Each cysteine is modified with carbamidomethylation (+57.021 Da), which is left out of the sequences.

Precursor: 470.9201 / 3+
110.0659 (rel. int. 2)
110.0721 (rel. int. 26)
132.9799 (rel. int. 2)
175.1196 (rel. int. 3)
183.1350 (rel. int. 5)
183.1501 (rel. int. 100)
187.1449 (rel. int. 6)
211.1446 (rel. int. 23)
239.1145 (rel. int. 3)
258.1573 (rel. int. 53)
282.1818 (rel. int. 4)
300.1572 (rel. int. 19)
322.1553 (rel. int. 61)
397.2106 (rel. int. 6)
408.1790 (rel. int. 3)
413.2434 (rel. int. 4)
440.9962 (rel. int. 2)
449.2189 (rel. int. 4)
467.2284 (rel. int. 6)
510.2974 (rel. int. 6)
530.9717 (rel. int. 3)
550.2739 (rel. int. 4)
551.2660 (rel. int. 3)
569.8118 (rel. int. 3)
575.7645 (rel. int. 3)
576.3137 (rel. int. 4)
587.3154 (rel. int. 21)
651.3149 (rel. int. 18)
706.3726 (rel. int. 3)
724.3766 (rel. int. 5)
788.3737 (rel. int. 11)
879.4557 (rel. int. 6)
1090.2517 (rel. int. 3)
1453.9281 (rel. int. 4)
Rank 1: PIADLIHTIDM[Oxidation]R
Match probability: 0.99
Alternatives: n/a
Mods: oxidation on M11
Calculated mass: 1409.7337 Da
Error: +3.4 ppm
Bonds covered: 8 of 11
Protein match: Dual specificity protein phosphatase 21 (DUSP21, Q9H596)
Peak assignments:
| m/z | ion |
|---|---|
| 175.12 | y1 |
| 322.16 | y2 |
| 651.31 | y5 |
| 788.37 | y6 |
| 211.14 | b2 |
| 282.18 | b3 |
| 397.21 | b4 |
| 510.30 | b5 |
| 258.16 | y2-CH4SO |
| 587.32 | y5-CH4SO |
| 724.38 | y6-CH4SO |
| 183.15 | a2 |
| 239.11 | internal-HT |
| 300.16 | internal-IAD |
| 413.24 | internal-IADL |
| 467.23 | internal-HTID |
| 110.07 | imm(H) |

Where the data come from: The sample was prepared from Homo sapiens. Fragmentation technique: HCD.